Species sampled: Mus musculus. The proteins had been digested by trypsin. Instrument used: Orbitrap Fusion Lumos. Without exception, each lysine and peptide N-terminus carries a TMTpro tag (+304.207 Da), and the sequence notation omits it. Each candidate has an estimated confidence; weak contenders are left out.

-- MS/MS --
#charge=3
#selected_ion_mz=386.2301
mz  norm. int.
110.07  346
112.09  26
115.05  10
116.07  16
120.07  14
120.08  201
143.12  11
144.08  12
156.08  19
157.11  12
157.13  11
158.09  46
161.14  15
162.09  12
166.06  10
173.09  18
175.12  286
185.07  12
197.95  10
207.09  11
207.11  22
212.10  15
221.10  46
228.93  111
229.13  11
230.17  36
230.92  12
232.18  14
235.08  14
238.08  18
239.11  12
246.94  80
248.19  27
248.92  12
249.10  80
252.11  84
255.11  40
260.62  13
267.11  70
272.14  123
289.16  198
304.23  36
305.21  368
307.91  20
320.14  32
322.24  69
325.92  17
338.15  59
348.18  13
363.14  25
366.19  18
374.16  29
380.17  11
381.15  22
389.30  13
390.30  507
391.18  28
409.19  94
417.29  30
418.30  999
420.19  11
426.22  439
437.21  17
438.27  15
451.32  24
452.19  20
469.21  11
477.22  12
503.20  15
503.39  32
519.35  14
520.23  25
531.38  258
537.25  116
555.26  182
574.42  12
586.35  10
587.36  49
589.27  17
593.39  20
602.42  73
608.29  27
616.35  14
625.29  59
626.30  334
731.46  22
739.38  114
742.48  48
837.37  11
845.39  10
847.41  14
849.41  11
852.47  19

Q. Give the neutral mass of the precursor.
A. It comes to 1155.668 Da, via (m/z − 1.00728) × 3.

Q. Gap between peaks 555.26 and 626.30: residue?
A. The step is 71.04; alanine (A) has residue mass 71.04 and matches it.

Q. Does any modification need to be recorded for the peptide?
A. Modifications to report: none.

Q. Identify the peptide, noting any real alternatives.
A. {"IIAEHNR": "99%"}

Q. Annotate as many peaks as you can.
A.
ion	m/z
H immonium	110.07
R-NH3 immonium	112.09
y1-H2O	157.11
y1-NH3	158.09
y1	175.12
internal EH-CO	239.11
internal EH-H2O	249.10
internal HN	252.11
internal EH	267.11
y2-NH3	272.14
y2	289.16
tag ion	305.21
internal AEH-H2O	320.14
internal AEH	338.15
internal EHN-H2O	363.14
internal EHN	381.15
a1	390.30
y3-NH3	409.19
b1	418.30
y3	426.22
internal AEHN	452.19
a2	503.39
b2	531.38
y4-H2O	537.25
y4	555.26
a3	574.42
b3	602.42
y5-H2O	608.29
y5	626.30
b4	731.46
y6	739.38

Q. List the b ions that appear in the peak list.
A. b1, b2, b3 and b4.